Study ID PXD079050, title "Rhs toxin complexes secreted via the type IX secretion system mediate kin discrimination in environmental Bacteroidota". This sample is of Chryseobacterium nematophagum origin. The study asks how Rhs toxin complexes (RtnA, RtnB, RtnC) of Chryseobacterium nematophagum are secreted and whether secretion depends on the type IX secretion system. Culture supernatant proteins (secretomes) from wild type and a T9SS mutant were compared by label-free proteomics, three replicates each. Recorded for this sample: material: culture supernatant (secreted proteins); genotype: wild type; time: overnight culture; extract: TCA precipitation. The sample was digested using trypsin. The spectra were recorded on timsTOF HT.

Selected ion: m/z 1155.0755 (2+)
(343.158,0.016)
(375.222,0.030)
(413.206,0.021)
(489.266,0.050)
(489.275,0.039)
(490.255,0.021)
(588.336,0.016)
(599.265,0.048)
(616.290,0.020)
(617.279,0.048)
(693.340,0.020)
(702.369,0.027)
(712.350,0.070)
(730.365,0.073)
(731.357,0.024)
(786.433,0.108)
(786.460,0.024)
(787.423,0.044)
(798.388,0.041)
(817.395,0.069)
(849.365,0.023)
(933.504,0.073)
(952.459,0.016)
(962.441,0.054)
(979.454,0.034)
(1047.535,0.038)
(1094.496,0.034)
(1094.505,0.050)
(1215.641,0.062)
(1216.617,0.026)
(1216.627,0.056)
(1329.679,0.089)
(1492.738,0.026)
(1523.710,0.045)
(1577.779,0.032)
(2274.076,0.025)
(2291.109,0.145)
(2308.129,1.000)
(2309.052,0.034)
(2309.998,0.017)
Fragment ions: y3 +VEK (375.22) | y4 +N (489.27) | y5 +V (588.34) | y7 +PT (786.43) | y8 +F (933.50) | y9 +N (1047.54) | y11 +PA (1215.64) | y12 +N (1329.68) | y13 +Y (1492.74) | b6 (617.28) | b7 +L (730.37) | b8 +S (817.40) | b10 +YN (1094.50) | b14 (1523.71) | b4-18 (413.21) | b6-18 (599.27) | b7-18 (712.35) | b9-18 (962.44) | a7 (702.37)
ID: SQ[Deamidated]TIDALSYNPANFPTVNVEK
Match confidence: good, 95%
Modifications: deamidation on Q2 | Formula: C102H157N25O36 | Mass error: +6.1 ppm | Matched intensity: 36% | Bond coverage: 11 of 20 | Source protein: Outer membrane lipoprotein carrier protein LolA (D1632_06185, A0A3M7LCP9) | Location: 127-147 | Organism: Chryseobacterium nematophagum | Observed mass: 2308.136 Da